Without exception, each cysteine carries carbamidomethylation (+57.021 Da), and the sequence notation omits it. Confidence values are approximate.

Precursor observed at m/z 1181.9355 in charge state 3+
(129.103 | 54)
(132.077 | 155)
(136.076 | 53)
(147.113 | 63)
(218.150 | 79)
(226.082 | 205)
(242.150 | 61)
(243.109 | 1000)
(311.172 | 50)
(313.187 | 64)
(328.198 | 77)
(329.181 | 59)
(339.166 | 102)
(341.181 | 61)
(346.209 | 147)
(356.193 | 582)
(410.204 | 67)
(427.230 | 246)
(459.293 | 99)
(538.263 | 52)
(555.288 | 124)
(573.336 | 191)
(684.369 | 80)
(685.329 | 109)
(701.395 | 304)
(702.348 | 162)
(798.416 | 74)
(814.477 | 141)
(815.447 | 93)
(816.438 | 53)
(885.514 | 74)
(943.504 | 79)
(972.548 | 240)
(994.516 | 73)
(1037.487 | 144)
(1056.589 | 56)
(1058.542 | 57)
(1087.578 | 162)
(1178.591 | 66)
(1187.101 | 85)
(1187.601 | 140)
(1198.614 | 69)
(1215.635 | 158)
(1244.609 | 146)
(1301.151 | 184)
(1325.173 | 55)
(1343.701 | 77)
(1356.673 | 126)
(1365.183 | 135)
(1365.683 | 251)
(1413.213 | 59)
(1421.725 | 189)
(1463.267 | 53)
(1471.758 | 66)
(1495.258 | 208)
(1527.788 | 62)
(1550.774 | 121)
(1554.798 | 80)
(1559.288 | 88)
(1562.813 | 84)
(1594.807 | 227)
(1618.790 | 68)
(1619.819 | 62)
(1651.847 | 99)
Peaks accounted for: y1 +K = 147.113; y2 +A = 218.150; y3 +Q = 346.209; y4 +L = 459.293; y5 +N = 573.336; y6 +Q = 701.395; y7 +I = 814.477; y8 +A = 885.514; y9 +S = 972.548; y10 +D = 1087.578; y11 +Q = 1215.635; y12 +Q = 1343.701; y13 +Q = 1471.758; y14 +M[Oxidation] = 1618.790; y17²⁺ +KLQ = 994.516; y18²⁺ +Q = 1058.542; y20²⁺ +QE = 1187.101; y21²⁺ +D = 1244.609; y22²⁺ +L = 1301.151; y23²⁺ +Q = 1365.183; y24²⁺ +L = 1421.725; y25²⁺ +F = 1495.258; y26²⁺ +Q = 1559.288; y27²⁺ +A = 1594.807; b2 +NQ = 243.109; b3 +I = 356.193; b4 +A = 427.230; b5 +Q = 555.288; b7 +FL = 815.447; b8 +Q = 943.504; b9 +L = 1056.589; y1-H2O = 129.103; y3-NH3 = 329.181; y11-NH3 = 1198.614; y14-CH4SO = 1554.798; y20-NH3²⁺ = 1178.591; y25-CH4SO²⁺ = 1463.267; y26-NH3²⁺ = 1550.774; y27-CH4SO²⁺ = 1562.813; b2-NH3 = 226.082; b3-NH3 = 339.166; b4-NH3 = 410.204; b5-NH3 = 538.263; b6-NH3 = 685.329; b7-NH3 = 798.416; a3 = 328.198; int QI = 242.150; int QIA = 313.187; b7 M+1 = 816.438; y20²⁺ M+1 = 1187.601; y23²⁺ M+1 = 1365.683; y14 M+1 = 1619.819
First choice: NQIAQFLQLDQEQKLQM[Oxidation]QQQDSAIQNLQAK 0.99
Modified residues: oxidation on M17
Theoretical neutral mass: 3542.7787 Da
Mass error: +1.7 ppm
Bonds covered: 25 of 29
Organism: Arabidopsis thaliana
Observed mass: 3542.785 Da
Order not fixed by the main ion series: N1-Q2, Q11-E12, K14-Q16

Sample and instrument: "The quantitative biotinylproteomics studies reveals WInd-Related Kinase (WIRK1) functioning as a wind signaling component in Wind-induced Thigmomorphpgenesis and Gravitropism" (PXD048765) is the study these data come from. The sample was sourced from Arabidopsis thaliana. Experimental condition: material: aerial parts; treatment: wind 4 m/s for 5 min; genotype: MKK1-TurboID transgenic. These spectra were measured on Orbitrap Fusion Lumos.